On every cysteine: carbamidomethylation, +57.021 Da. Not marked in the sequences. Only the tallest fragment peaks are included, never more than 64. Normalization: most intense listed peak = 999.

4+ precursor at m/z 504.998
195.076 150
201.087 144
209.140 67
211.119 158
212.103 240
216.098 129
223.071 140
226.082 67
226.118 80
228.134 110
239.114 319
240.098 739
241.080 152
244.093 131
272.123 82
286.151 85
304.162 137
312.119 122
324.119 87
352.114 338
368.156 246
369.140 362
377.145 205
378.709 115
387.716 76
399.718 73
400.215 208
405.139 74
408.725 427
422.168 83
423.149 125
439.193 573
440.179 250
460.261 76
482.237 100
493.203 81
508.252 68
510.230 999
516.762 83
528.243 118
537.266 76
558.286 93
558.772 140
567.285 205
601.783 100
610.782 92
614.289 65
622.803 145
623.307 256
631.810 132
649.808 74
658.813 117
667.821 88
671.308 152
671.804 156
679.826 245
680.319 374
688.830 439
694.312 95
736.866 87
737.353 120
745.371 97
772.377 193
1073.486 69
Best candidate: QQEAAINETTDARERER
Match probability: 99%
Formula: C79H133N29O33
Calculated mass: 2015.9621 Da
Intensity explained: 70%
Bond coverage: 8 of 16
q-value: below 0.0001
Protein match: Uncharacterized protein (LMXM_22_0730, E9AVQ7)
Protein positions: 246-262
Species: Leishmania mexicana
Ions assigned:
b5-H2O: 510.230
b2-NH3: 240.098
b4-H2O: 439.193
y11^2: 688.830
y6^2: 408.725
y11-NH3^2: 680.319
b3-NH3: 369.140
b2-H2O: 239.114
b6-H2O: 623.307
b4-NH3: 440.179
b3-H2O: 368.156
y11-H2O^2: 679.826
y6-NH3^2: 400.215
y9^2: 567.285
y13-NH3^2: 772.377
y10-H2O^2: 622.803
int. EA: 201.087
y9-NH3^2: 558.772
y2: 304.162
y10^2: 631.810
int. NE: 244.093
int. NE-CO: 216.098
b7-H2O: 737.353
b5: 528.243
int. IN: 228.134
y12^2: 745.371
y9-H2O^2: 558.286
y12-NH3^2: 736.866
y2-H2O: 286.151
y8^2: 516.762
int. EAA: 272.123
y3: 460.261
y6-H2O^2: 399.718
y8-NH3^2: 508.252
int. NE-H2O: 226.082

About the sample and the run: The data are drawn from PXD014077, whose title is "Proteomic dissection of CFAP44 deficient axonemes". The sample was prepared from Leishmania mexicana MHOM/GT/2001/U1103. The digest was prepared with trypsin. Spectra were acquired by HCD fragmentation; the instrument was Q Exactive.